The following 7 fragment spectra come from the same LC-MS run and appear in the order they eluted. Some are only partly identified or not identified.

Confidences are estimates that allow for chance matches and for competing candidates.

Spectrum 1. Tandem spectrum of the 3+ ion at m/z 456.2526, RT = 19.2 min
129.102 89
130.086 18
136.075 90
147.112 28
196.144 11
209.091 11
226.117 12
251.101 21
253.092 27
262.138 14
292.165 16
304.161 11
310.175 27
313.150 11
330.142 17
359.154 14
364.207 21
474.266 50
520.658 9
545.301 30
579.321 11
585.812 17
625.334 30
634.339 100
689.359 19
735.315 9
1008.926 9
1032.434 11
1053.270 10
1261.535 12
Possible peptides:
#1 VPRVPEGSAGIER | 0.99
Mass error: -0.4 ppm
Bond coverage: 6 of 12
Neutral mass: 1365.736 Da
Peak assignments: 304.161 [y_2 +ER]; 474.266 [y_4 +GI]; 545.301 [y_5 +A]; 689.359 [y_7 +GS]; 585.812 [y_11++]; 634.339 [y_12++ +P]; 625.334 [y_12-H2O++]; 579.321 [internal-PRVPE]

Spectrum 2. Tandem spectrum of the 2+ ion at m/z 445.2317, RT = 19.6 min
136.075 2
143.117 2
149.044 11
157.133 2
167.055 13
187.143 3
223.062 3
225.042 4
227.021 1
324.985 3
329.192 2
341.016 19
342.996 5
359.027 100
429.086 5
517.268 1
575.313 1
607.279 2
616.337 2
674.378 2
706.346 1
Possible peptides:
#1 LC[+57.0215]VGGVER | 0.90
Mass error: +0.1 ppm
Bond coverage: 2 of 7
Protein: Lysylphosphatidylglycerol biosynthesis bifunctional protein LysX (lysX, A0QYV1)
Neutral mass: 888.449 Da
Peak assignments: 517.268 [y_5]; 616.337 [y_6 +V]

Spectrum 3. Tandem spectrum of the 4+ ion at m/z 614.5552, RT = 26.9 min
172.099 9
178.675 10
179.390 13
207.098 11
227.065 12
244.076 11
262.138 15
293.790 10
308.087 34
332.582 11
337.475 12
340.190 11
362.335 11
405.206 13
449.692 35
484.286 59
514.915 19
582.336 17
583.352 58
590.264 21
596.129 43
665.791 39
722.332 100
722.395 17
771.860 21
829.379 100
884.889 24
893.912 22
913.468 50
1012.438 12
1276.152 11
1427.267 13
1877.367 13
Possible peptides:
#1 RLVDVSQDVIVREHDC[+57.0215]ETER | 0.90
Mass error: -0.2 ppm
Bond coverage: 7 of 19
Protein: DNA-directed RNA polymerase subunit beta' (rpoC, A0QS66)
Neutral mass: 2454.192 Da
Peak assignments: 405.206 [y_3 +TER]; 665.791 [y_10++]; 722.332 [y_11++ +I]; 771.860 [y_12++ +V]; 514.915 [y_12+++]; 829.379 [y_13++ +D]; 484.286 [b_4]; 583.352 [b_5 +V]; 913.468 [b_8 +SQD]; 884.889 [y_14-NH3++]

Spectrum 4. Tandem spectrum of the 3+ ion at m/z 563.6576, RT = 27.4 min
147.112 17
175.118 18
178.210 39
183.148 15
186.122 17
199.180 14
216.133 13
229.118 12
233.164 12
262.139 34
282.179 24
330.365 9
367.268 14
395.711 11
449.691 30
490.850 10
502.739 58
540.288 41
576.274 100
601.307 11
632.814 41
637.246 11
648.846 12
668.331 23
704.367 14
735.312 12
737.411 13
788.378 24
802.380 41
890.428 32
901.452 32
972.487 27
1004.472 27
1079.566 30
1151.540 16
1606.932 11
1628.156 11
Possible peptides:
#1 SKPLALPGSDTYKALK | 0.60
Neutral mass: 1687.951 Da
Peak assignments: 147.112 [y_1 +K]; 1079.566 [y_10]; 540.288 [y_10++]; 737.411 [y_14++]; 216.133 [b_2 +SK]
Looks chimeric with: EAPLHASNVAIFNGETNKADR, 4+, precursor 564.29. Ions: 175.118 [y_1]; 704.367 [y_6]; 890.428 [y_8]; 1004.472 [y_9]; 1151.540 [y_10]

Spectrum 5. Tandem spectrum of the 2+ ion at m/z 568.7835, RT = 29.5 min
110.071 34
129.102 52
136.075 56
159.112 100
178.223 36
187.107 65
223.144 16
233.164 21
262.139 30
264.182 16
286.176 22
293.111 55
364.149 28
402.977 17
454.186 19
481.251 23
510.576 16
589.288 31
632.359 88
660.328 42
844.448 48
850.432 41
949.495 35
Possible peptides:
#1 YEALAGEIDR | 0.90
Mass error: +1.3 ppm
Bond coverage: 4 of 9
Protein: Phospho-2-dehydro-3-deoxyheptonate aldolase AroG (aroG, A0R033)
Neutral mass: 1135.552 Da
Peak assignments: 589.288 [y_5]; 660.328 [y_6 +A]; 844.448 [y_8 +AL]; 293.111 [b_2 +YE]; 364.149 [b_3 +A]; 136.075 [imm Y]
Looks chimeric with: SVVSMPSSTLK, 2+, precursor 568.31. Ions: 187.107 [b_2]; 286.176 [b_3]; 632.359 [y_6]; 850.432 [y_8]; 949.495 [y_9]

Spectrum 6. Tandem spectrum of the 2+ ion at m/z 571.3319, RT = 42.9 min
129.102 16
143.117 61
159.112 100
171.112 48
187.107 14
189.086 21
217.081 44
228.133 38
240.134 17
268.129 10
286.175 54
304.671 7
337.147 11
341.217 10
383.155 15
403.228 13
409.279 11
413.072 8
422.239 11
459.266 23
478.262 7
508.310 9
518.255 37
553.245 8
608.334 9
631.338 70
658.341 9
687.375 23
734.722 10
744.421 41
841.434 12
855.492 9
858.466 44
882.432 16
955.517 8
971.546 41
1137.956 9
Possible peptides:
#1 AVLNLLDNAAK | 0.99
Mass error: -0.9 ppm
Bond coverage: 6 of 10
Protein: Signal transduction histidine-protein kinase/phosphatase MprB (mprB, A0R3I7)
Neutral mass: 1140.649 Da
Peak assignments: 403.228 [y_4]; 518.255 [y_5 +D]; 631.338 [y_6 +L]; 744.421 [y_7 +L]; 858.466 [y_8 +N]; 971.546 [y_9 +L]; 171.112 [b_2 +AV]; 129.102 [y_1-H2O]; 841.434 [y_8-NH3]; 143.117 [a_2]; 228.133 [internal-LN]; 341.217 [internal-LNL]

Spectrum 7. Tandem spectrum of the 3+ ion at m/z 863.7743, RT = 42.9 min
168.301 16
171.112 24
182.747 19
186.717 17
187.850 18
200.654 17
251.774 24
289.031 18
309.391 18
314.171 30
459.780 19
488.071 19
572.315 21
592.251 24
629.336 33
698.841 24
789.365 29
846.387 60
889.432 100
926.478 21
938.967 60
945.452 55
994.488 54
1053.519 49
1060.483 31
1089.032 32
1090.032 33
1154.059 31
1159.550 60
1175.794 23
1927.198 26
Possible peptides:
#1 VAIEATQVGPIDHVVDVGC[+57.0215]GPGTAAR | 0.90
Mass error: -0.2 ppm
Bond coverage: 12 of 25
Protein: Methyltransferase type 11 (MSMEI_2569, I7G0E7)
Neutral mass: 2588.301 Da
Peak assignments: 572.315 [y_6]; 629.336 [y_7 +G]; 789.365 [y_8 +C[+57.0215]]; 846.387 [y_9 +G]; 945.452 [y_10 +V]; 1060.483 [y_11 +D]; 1159.550 [y_12 +V]; 889.432 [y_18++]; 938.967 [y_19++ +V]; 1053.519 [y_21++ +TQ]; 1089.032 [y_22++ +A]; 171.112 [b_2 +VA]; 994.488 [y_20-NH3++]; 314.171 [internal-AIE]

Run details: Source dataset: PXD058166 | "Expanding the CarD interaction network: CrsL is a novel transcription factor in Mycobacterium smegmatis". Taxon: Mycolicibacterium smegmatis. Sample conditions: material: cells; genotype: wild type (untagged); time: stationary phase (24 h); medium: Middlebrook 7H9 with 0.2% glycerol and 0.05% Tween 80; extract: anti-FLAG immunoprecipitation eluate. Cleavage enzyme: trypsin. Spectra from Orbitrap Fusion Lumos, fragmentation method HCD.